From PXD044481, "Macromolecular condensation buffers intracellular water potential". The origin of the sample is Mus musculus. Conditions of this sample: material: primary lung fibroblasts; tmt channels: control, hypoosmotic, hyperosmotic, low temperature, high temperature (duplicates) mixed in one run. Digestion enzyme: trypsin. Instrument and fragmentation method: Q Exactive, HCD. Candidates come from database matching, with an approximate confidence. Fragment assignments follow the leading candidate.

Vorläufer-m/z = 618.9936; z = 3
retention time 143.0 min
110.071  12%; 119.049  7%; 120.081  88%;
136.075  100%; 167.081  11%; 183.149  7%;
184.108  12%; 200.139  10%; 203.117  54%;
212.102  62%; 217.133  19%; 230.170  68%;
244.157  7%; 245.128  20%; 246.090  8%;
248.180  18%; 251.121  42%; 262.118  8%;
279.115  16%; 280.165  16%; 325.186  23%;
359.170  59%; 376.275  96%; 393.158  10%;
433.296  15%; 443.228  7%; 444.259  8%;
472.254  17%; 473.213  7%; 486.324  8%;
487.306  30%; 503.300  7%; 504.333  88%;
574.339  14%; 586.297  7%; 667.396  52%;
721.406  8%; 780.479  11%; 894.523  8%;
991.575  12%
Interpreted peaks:
376.275  y1 +K(tmt)
504.333  y2 +Q
667.396  y3 +Y
780.479  y4 +L
894.523  y5 +N
991.575  y6 +P
279.115  b2 +FM
393.158  b3 +N
486.324  y2-H2O
487.306  y2-NH3
244.157  y2-NH3++
251.121  a2
184.108  int. NP-CO
212.102  int. NP
217.133  int. PF-CO
245.128  int. PF
246.090  int. MN
262.118  int. FN
325.186  int. NLP
359.170  int. NPF
472.254  int. PFNL
473.213  int. NPFN
120.081  imm F
136.075  imm Y
230.170  whole tag
Proposed peptides:
1. FMNPFNLPNLYQK(tmt) (0.99)
Mods: a TMT 6/10/11-plex tag on K13
Chemical formula: C85[13C]4H132N19[15N]O21S
Error: -6.0 ppm
Matched intensity: 81%
Bonds covered: 8 of 12
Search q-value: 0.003
Protein match: Stress-induced-phosphoprotein 1 (Stip1, Q60864)
Protein positions: 124-136
Protein's organism: Mus musculus
Neutral mass: 1853.959 Da
Order not shown by the fragments: F1-M2, P4-L7